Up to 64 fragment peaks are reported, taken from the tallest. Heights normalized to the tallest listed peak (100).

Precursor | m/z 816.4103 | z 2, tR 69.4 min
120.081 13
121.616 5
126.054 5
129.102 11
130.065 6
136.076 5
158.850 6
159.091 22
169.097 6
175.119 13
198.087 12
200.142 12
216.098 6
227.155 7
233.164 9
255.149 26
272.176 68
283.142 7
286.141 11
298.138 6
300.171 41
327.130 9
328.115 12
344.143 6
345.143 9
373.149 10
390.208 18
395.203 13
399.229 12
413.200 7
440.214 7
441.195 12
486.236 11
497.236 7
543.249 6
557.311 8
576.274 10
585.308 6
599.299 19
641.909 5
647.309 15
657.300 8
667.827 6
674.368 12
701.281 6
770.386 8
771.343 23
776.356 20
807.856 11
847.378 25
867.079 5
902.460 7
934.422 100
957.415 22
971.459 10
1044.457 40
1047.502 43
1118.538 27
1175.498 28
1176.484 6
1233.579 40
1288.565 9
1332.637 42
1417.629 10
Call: WLVDAISAEAADNTR (confidence 90%)
Precursor error: +6.7 ppm | Cleavages seen: 11 of 14 | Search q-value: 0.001 | From protein: Triosephosphate isomerase (ASPBRDRAFT_165916, A0A1L9UZR2) | Protein positions: 192-206 | Organism: Aspergillus brasiliensis | Observed mass: 1630.806 Da
Peaks accounted for: [(175.119, "y(1)"), (390.208, "y(3)"), (576.274, "y(5)"), (647.309, "y(6)"), (776.356, "y(7)"), (847.378, "y(8)"), (934.422, "y(9)"), (1047.502, "y(10)"), (1118.538, "y(11)"), (1233.579, "y(12)"), (1332.637, "y(13)"), (300.171, "b(2)"), (585.308, "b(5)"), (272.176, "a(2)"), (557.311, "a(5)"), (198.087, "int. NT-H2O"), (216.098, "int. NT"), (286.141, "int. VDA"), (159.091, "immonium W")]

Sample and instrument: Biological source: Aspergillus brasiliensis CBS 101740. Conditions of this sample: strain: CBS 101740; material: conidia; treatment: pulsed light; dose: 1.24 J/cm2. Protein cleavage by trypsin. Spectra from Q Exactive HF.